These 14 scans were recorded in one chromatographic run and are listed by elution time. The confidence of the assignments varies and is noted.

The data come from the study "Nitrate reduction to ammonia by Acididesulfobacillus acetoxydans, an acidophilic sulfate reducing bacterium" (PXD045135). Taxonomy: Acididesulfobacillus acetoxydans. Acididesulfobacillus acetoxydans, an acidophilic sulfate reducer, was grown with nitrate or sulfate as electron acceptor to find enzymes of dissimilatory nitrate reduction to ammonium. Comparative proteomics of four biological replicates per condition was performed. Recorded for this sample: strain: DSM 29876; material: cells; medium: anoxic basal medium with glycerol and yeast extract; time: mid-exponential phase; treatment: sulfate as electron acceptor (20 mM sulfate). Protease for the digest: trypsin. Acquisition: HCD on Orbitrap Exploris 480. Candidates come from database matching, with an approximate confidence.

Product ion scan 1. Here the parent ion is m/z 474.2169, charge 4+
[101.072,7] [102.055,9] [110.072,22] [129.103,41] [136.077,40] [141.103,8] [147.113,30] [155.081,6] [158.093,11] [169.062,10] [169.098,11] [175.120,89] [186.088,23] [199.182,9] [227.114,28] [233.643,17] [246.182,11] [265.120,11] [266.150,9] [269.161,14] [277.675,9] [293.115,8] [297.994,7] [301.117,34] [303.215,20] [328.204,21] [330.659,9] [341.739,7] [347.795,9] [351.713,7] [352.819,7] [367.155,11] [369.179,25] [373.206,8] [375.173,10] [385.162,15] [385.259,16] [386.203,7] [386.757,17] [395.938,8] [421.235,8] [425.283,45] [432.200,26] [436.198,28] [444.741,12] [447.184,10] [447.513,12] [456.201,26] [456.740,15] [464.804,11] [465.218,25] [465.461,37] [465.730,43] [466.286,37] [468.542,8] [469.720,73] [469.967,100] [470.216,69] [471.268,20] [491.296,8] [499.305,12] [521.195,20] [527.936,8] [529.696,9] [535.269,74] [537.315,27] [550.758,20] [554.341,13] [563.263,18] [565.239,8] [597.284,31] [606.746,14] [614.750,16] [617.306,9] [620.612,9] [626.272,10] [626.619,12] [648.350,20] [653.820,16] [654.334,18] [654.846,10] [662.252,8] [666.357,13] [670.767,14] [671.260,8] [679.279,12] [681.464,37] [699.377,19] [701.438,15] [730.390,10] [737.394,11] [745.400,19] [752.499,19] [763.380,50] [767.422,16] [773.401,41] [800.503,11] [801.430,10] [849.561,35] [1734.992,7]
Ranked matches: {"QADREGHPEVAEAYKR plus a calcium ion in place of two protons (+37.947 Da), site not determined": "90%"}
Peaks accounted for:
m/z 175.120: y1
m/z 303.215: y2
m/z 233.643: y3^2+
m/z 537.315: y4
m/z 269.161: y4^2+
m/z 666.357: y5
m/z 737.394: y6
m/z 550.758: y9^2+
m/z 432.200: y11^3+
m/z 529.696: b9^2+
m/z 614.750: b11^2+
m/z 679.279: b12^2+
m/z 158.093: y1-17
m/z 648.350: y5-18
m/z 227.114: b4-18^2+
m/z 521.195: b9-17^2+
m/z 670.767: b12-17^2+
m/z 101.072: a1
m/z 469.720: parent-18^4+
m/z 469.967: parent-17^4+
m/z 102.055: imm E
m/z 110.072: imm H
m/z 136.077: imm Y
m/z 470.216: parent-17^4+ isotope

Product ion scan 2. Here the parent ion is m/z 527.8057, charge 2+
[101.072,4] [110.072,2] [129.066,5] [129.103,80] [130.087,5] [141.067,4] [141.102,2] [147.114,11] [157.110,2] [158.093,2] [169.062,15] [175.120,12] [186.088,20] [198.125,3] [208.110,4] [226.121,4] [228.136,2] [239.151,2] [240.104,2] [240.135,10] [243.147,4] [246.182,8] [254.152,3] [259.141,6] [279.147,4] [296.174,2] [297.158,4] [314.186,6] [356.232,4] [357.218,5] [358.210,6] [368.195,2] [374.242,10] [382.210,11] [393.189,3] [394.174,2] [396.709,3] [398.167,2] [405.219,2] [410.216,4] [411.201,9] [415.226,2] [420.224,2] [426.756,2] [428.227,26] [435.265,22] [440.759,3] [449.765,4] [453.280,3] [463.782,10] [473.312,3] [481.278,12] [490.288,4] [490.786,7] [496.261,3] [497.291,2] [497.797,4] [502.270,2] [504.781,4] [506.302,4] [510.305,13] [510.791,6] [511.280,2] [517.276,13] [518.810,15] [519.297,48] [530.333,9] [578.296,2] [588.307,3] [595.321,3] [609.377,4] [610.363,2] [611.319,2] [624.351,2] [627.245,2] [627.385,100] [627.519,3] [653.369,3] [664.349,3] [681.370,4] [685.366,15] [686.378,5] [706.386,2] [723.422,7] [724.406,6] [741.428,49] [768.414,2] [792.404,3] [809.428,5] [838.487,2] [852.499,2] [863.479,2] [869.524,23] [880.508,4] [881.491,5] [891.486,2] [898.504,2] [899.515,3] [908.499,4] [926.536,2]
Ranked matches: {"GQKNPGVQVK": "99%"}
Peaks accounted for:
m/z 147.114: y1
m/z 246.182: y2
m/z 374.242: y3
m/z 473.312: y4
m/z 530.333: y5
m/z 627.385: y6
m/z 741.428: y7
m/z 869.524: y8
m/z 435.265: y8^2+
m/z 186.088: b2
m/z 314.186: b3
m/z 428.227: b4
m/z 681.370: b7
m/z 809.428: b8
m/z 405.219: b8^2+
m/z 908.499: b9
m/z 129.103: y1-18
m/z 130.087: y1-17
m/z 356.232: y3-18
m/z 357.218: y3-17
m/z 610.363: y6-17
m/z 724.406: y7-17
m/z 852.499: y8-17
m/z 426.756: y8-17^2+
m/z 490.786: y9-17^2+
m/z 169.062: b2-17
m/z 296.174: b3-18
m/z 297.158: b3-17
m/z 410.216: b4-18
m/z 411.201: b4-17
m/z 664.349: b7-17
m/z 792.404: b8-17
m/z 396.709: b8-17^2+
m/z 158.093: a2
m/z 880.508: a9
m/z 519.297: parent-17^2+
m/z 228.136: int(VQ)
m/z 243.147: int(KN)
m/z 254.152: int(PGV)
m/z 368.195: int(NPGV)
m/z 382.210: int(PGVQ)
m/z 481.278: int(PGVQV)
m/z 101.072: imm Q

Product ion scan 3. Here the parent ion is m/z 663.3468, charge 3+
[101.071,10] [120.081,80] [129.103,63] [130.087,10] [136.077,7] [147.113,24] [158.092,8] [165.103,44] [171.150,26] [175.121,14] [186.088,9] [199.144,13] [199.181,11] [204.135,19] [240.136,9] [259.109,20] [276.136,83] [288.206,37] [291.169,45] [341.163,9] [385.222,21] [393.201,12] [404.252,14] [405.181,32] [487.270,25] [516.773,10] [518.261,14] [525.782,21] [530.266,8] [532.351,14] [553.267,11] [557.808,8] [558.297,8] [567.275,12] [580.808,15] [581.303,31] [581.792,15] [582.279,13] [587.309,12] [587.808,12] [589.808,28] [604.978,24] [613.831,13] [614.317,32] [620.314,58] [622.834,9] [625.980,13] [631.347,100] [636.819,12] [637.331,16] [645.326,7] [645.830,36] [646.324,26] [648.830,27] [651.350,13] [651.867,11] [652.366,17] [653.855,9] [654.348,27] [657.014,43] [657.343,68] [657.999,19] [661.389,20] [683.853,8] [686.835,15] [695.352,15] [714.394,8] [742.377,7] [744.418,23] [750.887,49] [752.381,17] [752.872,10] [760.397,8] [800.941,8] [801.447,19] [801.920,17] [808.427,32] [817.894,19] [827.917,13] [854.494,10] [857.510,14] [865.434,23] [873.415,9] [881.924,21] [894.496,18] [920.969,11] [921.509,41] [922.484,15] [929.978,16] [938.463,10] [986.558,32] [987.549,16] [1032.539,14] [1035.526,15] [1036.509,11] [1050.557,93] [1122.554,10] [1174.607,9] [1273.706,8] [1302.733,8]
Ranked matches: {"RLDERDYGQPAAKPGWK via the M+1 peak": "75%"}
Peaks accounted for:
m/z 147.113: y1
m/z 487.270: y4
m/z 854.494: y8
m/z 801.920: y14^2+
m/z 385.222: b3
m/z 393.201: b6^2+
m/z 567.275: b9^2+
m/z 686.835: b12^2+
m/z 750.887: b13^2+
m/z 827.917: b15^2+
m/z 920.969: b16^2+
m/z 129.103: y1-18
m/z 130.087: y1-17
m/z 652.366: b5-18
m/z 742.377: b13-17^2+
m/z 657.014: parent-18^3+
m/z 657.343: parent-17^3+
m/z 101.071: imm Q
m/z 136.077: imm Y

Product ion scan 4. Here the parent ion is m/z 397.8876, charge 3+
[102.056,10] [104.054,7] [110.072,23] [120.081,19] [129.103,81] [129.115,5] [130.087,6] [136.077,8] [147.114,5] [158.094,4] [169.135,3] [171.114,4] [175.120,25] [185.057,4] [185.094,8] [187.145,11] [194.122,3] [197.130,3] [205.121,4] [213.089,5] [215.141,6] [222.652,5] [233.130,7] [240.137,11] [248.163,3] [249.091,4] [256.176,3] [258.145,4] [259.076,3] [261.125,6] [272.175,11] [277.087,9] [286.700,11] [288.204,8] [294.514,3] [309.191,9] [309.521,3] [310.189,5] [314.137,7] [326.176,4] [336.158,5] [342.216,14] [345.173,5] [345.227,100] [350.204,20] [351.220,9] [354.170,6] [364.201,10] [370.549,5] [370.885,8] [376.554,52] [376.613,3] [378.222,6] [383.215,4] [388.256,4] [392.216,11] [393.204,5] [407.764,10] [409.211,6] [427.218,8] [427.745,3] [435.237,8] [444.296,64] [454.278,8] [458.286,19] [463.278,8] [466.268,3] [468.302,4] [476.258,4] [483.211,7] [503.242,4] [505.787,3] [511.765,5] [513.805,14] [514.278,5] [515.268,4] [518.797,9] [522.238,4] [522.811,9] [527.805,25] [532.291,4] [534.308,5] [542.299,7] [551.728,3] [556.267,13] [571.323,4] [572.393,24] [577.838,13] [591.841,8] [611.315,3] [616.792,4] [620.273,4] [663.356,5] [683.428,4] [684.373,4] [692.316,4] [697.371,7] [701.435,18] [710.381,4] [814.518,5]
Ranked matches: {"M[Oxidation]ETLEKVGLR": "99%"}
Peaks accounted for:
m/z 175.120: y1
m/z 288.204: y2
m/z 345.227: y3
m/z 444.296: y4
m/z 222.652: y4^2+
m/z 572.393: y5
m/z 286.700: y5^2+
m/z 701.435: y6
m/z 351.220: y6^2+
m/z 814.518: y7
m/z 407.764: y7^2+
m/z 458.286: y8^2+
m/z 522.811: y9^2+
m/z 277.087: b2
m/z 620.273: b5
m/z 158.094: y1-17
m/z 683.428: y6-18
m/z 342.216: y6-18^2+
m/z 513.805: y9-18^2+
m/z 213.089: b2-64
m/z 259.076: b2-18
m/z 314.137: b3-64
m/z 427.218: b4-64
m/z 556.267: b5-64
m/z 249.091: a2
m/z 376.554: parent-64^3+
m/z 392.216: parent-17^3+
m/z 102.056: imm E
m/z 104.054: imm M
m/z 129.115: imm R

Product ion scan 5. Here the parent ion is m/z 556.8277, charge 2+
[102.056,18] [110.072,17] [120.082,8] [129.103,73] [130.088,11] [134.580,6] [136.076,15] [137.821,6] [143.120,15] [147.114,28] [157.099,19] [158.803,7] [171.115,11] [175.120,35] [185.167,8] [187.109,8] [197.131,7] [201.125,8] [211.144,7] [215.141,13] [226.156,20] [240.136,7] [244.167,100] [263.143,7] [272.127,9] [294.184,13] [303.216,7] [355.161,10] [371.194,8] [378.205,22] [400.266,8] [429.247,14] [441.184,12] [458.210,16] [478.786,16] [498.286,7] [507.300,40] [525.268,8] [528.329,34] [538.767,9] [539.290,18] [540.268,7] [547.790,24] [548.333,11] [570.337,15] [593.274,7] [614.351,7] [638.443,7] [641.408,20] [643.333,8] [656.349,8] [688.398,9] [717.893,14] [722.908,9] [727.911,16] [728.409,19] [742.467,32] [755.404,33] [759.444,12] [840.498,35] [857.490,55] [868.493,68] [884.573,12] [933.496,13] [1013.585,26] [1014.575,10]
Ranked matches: {"VGVDTLQRPK": "99%"}
Peaks accounted for:
m/z 147.114: y1
m/z 244.167: y2
m/z 400.266: y3
m/z 528.329: y4
m/z 641.408: y5
m/z 742.467: y6
m/z 857.490: y7
m/z 429.247: y7^2+
m/z 478.786: y8^2+
m/z 1013.585: y9
m/z 507.300: y9^2+
m/z 157.099: b2
m/z 371.194: b4
m/z 130.088: y1-17
m/z 226.156: y2-18
m/z 498.286: y9-18^2+
m/z 129.103: a2
m/z 197.131: int(TL-18)
m/z 215.141: int(TL)
m/z 272.127: int(GVD)

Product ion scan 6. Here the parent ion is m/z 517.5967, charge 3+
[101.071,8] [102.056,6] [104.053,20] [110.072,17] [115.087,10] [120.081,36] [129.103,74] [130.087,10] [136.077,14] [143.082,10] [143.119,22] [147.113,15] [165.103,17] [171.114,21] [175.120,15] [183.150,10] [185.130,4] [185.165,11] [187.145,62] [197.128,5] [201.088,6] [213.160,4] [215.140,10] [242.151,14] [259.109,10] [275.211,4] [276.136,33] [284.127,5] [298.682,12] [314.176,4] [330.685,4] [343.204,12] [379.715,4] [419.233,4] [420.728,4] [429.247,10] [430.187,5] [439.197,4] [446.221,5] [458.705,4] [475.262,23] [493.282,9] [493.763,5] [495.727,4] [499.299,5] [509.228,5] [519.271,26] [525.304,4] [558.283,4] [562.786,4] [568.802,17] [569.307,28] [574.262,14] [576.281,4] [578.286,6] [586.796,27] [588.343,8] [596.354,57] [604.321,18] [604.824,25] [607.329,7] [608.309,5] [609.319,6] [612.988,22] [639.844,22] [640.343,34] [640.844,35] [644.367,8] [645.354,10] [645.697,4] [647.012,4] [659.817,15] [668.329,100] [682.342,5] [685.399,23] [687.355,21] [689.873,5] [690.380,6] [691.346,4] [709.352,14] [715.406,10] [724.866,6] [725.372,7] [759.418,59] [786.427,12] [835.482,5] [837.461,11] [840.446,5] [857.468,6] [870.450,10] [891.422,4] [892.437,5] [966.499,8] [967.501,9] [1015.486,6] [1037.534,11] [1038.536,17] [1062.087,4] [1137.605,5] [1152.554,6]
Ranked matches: {"TLYGEEHELFRR via the M+1 peak": "90%"}
Peaks accounted for:
m/z 175.120: y1
m/z 857.468: y6
m/z 429.247: y6^2+
m/z 493.763: y7^2+
m/z 558.283: y8^2+
m/z 586.796: y9^2+
m/z 668.329: y10^2+
m/z 724.866: y11^2+
m/z 215.140: b2
m/z 840.446: y6-17
m/z 420.728: y6-17^2+
m/z 578.286: y9-17^2+
m/z 659.817: y10-17^2+
m/z 197.128: b2-18
m/z 187.145: a2
m/z 102.056: imm E
m/z 110.072: imm H
m/z 120.081: imm F
m/z 136.077: imm Y
m/z 725.372: y11^2+ isotope

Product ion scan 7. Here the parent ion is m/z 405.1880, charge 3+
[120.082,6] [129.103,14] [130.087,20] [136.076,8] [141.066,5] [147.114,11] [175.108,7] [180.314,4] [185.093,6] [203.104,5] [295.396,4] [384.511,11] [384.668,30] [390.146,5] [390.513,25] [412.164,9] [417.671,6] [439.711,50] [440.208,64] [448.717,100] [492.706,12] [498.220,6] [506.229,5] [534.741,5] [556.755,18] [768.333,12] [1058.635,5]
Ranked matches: {"TTDPGALEMLK, carrying a calcium ion in place of two protons (+37.947 Da) at an undetermined site": "40%"}
Peaks accounted for:
m/z 147.114: y1
m/z 448.717: y8^2+
m/z 506.229: y9^2+
m/z 556.755: y10^2+
m/z 203.104: b2
m/z 129.103: y1-18
m/z 130.087: y1-17
m/z 439.711: y8-18^2+
m/z 440.208: y8-17^2+
m/z 185.093: b2-18
m/z 175.108: a2

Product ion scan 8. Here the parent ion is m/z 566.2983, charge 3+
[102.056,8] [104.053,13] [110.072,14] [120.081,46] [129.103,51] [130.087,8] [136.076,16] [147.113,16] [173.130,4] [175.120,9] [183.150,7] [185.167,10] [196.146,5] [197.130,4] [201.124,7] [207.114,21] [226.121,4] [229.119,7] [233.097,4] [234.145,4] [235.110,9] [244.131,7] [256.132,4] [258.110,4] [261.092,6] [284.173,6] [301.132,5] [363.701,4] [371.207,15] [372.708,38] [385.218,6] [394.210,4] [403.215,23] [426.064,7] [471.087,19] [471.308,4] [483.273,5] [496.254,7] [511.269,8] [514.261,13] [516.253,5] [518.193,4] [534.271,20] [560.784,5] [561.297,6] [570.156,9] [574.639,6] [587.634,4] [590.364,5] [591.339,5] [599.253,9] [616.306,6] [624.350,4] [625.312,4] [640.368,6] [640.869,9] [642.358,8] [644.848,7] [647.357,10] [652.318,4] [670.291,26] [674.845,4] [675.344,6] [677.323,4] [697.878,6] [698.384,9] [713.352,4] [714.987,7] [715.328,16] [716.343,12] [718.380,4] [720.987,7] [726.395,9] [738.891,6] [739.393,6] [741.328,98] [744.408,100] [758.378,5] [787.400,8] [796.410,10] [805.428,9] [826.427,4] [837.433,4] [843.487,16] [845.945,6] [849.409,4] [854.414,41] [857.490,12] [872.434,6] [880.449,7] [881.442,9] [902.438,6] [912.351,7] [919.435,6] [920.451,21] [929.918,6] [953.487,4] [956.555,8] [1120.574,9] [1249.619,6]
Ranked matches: {"QIMED[Dehydrated]AAIVPIYHSK": "40%", "QIME[Dehydrated]DAAIVPIYHSK": "25%"}
Peaks accounted for, taking the likeliest candidate:
m/z 147.113: y1
m/z 234.145: y2
m/z 371.207: y3
m/z 534.271: y4
m/z 647.357: y5
m/z 744.408: y6
m/z 372.708: y6^2+
m/z 956.555: y8
m/z 599.253: b5
m/z 670.291: b6
m/z 741.328: b7
m/z 854.414: b8
m/z 953.487: b9
m/z 129.103: y1-18
m/z 130.087: y1-17
m/z 726.395: y6-18
m/z 363.701: y6-18^2+
m/z 197.130: int(VP)
m/z 233.097: int(ME-28)
m/z 261.092: int(ME)
m/z 301.132: int(YH)
m/z 511.269: int(PIYH)
m/z 102.056: imm E
m/z 104.053: imm M
m/z 110.072: imm H
m/z 136.076: imm Y

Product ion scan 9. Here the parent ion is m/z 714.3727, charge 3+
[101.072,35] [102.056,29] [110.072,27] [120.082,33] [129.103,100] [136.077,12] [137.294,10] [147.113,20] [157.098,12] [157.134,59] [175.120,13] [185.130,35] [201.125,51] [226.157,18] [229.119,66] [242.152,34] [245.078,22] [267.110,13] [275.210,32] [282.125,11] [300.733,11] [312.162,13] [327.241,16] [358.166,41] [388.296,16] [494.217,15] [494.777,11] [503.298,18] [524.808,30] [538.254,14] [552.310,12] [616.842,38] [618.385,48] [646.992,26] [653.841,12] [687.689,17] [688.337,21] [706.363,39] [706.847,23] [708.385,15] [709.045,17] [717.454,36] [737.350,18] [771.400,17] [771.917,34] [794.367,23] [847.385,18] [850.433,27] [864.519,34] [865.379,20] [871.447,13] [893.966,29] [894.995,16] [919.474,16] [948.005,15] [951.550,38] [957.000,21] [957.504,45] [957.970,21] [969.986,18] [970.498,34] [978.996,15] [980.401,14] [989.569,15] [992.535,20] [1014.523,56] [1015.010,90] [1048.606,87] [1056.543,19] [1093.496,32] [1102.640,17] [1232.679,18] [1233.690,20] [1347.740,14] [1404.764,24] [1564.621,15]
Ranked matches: {"LDELEHGPW[Oxidation]PSFVTEIKK": "70%"}
Peaks accounted for:
m/z 147.113: y1
m/z 275.210: y2
m/z 388.296: y3
m/z 618.385: y5
m/z 717.454: y6
m/z 864.519: y7
m/z 951.550: y8
m/z 1048.606: y9
m/z 524.808: y9^2+
m/z 1347.740: y11
m/z 1404.764: y12
m/z 771.400: y13^2+
m/z 957.000: y16^2+
m/z 1014.523: y17^2+
m/z 229.119: b2
m/z 358.166: b3
m/z 737.350: b6
m/z 794.367: b7
m/z 1093.496: b9
m/z 129.103: y1-18
m/z 1232.679: y10-18
m/z 616.842: y10-18^2+
m/z 948.005: y16-18^2+
m/z 538.254: b9-18^2+
m/z 201.125: a2
m/z 245.078: int(DE)
m/z 267.110: int(EH)
m/z 494.217: int(HGPW[Oxidation])
m/z 102.056: imm E
m/z 110.072: imm H
m/z 120.082: imm F
m/z 957.504: y16^2+ isotope
m/z 1233.690: y10-18 isotope

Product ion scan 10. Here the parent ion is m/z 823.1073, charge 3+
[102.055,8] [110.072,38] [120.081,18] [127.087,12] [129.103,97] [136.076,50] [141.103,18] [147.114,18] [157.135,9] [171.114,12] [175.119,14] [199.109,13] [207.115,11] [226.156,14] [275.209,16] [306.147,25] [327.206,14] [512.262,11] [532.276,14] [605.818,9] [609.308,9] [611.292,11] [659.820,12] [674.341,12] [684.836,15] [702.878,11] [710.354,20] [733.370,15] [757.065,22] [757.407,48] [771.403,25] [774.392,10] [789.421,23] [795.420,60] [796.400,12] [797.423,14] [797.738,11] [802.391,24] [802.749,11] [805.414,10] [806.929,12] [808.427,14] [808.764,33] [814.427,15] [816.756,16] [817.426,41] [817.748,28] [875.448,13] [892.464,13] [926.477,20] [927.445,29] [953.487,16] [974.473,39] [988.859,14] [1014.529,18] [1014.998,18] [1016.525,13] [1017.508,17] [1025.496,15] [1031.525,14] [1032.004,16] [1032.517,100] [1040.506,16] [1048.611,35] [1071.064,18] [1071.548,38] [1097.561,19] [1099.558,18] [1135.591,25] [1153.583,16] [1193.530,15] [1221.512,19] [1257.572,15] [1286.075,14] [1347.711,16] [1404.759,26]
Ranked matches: {"TPKLDELEHGPW[Oxidation]PSFVTEIKK": "75%"}
Peaks accounted for:
m/z 147.114: y1
m/z 275.209: y2
m/z 1048.611: y9
m/z 1347.711: y11
m/z 1404.759: y12
m/z 702.878: y12^2+
m/z 771.403: y13^2+
m/z 892.464: y15^2+
m/z 1071.064: y18^2+
m/z 757.065: y19^3+
m/z 789.421: y20^3+
m/z 199.109: b2
m/z 327.206: b3
m/z 926.477: b8
m/z 532.276: b9^2+
m/z 609.308: b11^2+
m/z 710.354: b12^2+
m/z 802.391: b14^2+
m/z 1040.506: b18^2+
m/z 129.103: y1-18
m/z 1032.004: b18-17^2+
m/z 171.114: a2
m/z 817.426: parent-17^3+
m/z 102.055: imm E
m/z 110.072: imm H
m/z 120.081: imm F
m/z 757.407: y19^3+ isotope

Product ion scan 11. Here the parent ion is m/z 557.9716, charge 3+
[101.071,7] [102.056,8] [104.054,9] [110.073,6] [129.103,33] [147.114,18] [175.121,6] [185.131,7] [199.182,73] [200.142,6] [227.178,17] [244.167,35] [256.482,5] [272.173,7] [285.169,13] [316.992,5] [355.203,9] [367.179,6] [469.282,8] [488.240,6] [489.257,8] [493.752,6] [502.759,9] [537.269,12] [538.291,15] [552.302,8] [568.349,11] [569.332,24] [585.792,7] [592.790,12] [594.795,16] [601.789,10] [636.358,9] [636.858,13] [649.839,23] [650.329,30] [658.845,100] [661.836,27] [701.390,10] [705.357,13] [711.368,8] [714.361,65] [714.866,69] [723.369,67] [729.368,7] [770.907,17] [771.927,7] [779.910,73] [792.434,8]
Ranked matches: {"LLEPIEALSVPVEPK with a calcium ion in place of two protons (+37.947 Da) (unlocalised)": "40%"}
Peaks accounted for:
m/z 147.114: y1
m/z 244.167: y2
m/z 569.332: y5
m/z 285.169: y5^2+
m/z 658.845: y12^2+
m/z 723.369: y13^2+
m/z 779.910: y14^2+
m/z 227.178: b2
m/z 129.103: y1-18
m/z 355.203: y3-18
m/z 649.839: y12-18^2+
m/z 650.329: y12-17^2+
m/z 714.361: y13-18^2+
m/z 770.907: y14-18^2+
m/z 199.182: a2
m/z 552.302: parent-17^3+
m/z 185.131: int(AL)
m/z 102.056: imm E
m/z 714.866: y13-18^2+ isotope

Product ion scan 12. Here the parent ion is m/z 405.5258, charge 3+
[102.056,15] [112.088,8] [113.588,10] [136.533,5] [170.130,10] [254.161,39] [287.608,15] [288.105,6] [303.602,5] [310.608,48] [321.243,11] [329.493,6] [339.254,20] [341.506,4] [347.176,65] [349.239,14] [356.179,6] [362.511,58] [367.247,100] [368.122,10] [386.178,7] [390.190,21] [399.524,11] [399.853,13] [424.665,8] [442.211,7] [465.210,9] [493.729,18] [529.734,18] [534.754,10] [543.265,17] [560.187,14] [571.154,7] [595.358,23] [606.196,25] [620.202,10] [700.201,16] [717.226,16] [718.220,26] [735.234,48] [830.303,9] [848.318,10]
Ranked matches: no reliable match

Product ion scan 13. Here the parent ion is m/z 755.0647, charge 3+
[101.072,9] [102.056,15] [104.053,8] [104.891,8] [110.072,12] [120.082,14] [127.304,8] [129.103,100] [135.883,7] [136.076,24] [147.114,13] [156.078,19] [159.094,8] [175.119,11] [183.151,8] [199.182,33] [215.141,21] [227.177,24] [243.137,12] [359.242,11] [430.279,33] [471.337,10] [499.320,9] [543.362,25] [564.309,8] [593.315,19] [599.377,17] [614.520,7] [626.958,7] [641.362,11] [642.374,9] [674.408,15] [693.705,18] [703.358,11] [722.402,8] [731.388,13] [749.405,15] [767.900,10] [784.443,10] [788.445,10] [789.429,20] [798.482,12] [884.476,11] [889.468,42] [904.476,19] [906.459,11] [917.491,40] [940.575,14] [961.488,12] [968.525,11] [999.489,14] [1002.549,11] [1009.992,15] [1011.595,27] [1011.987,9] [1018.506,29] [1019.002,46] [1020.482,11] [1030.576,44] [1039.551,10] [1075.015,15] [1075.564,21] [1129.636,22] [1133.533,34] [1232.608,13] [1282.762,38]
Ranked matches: {"ILNFSRDAIVNDDDMIAALR via the M+1 peak": "99%"}
Peaks accounted for:
m/z 175.119: y1
m/z 359.242: y3
m/z 430.279: y4
m/z 543.362: y5
m/z 674.408: y6
m/z 789.429: y7
m/z 904.476: y8
m/z 1133.533: y10
m/z 1232.608: y11
m/z 961.488: y17^2+
m/z 1018.506: y18^2+
m/z 227.177: b2
m/z 917.491: b8
m/z 1030.576: b9
m/z 1129.636: b10
m/z 1009.992: y18-17^2+
m/z 199.182: a2
m/z 104.053: imm M
m/z 120.082: imm F
m/z 1019.002: y18^2+ isotope

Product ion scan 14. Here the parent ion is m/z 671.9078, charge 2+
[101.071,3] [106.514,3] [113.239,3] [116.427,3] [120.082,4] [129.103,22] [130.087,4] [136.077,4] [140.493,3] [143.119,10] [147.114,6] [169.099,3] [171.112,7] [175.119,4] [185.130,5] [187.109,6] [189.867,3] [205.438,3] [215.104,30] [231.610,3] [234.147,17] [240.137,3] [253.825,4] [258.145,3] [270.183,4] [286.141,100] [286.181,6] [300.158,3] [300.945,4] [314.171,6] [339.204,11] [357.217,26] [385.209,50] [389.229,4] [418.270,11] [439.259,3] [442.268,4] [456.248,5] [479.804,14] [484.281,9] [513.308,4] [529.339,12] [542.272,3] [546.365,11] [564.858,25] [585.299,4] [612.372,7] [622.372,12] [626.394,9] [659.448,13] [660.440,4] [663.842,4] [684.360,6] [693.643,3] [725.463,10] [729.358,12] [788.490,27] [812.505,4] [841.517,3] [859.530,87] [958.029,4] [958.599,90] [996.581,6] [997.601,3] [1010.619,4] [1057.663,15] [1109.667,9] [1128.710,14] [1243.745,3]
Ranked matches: {"VDAVVAELKAISK": "99%"}
Peaks accounted for:
m/z 147.114: y1
m/z 234.147: y2
m/z 418.270: y4
m/z 546.365: y5
m/z 659.448: y6
m/z 788.490: y7
m/z 859.530: y8
m/z 958.599: y9
m/z 479.804: y9^2+
m/z 1057.663: y10
m/z 529.339: y10^2+
m/z 1128.710: y11
m/z 564.858: y11^2+
m/z 1243.745: y12
m/z 622.372: y12^2+
m/z 215.104: b2
m/z 286.141: b3
m/z 385.209: b4
m/z 484.281: b5
m/z 684.360: b7
m/z 996.581: b10
m/z 1109.667: b11
m/z 129.103: y1-18
m/z 130.087: y1-17
m/z 841.517: y8-18
m/z 187.109: a2
m/z 258.145: a3
m/z 357.217: a4
m/z 143.119: int(AV-28)
m/z 171.112: int(AV)
m/z 185.130: int(AI)
m/z 270.183: int(AVV)
m/z 300.158: int(VAE)
m/z 314.171: int(AEL)
m/z 442.268: int(AELK)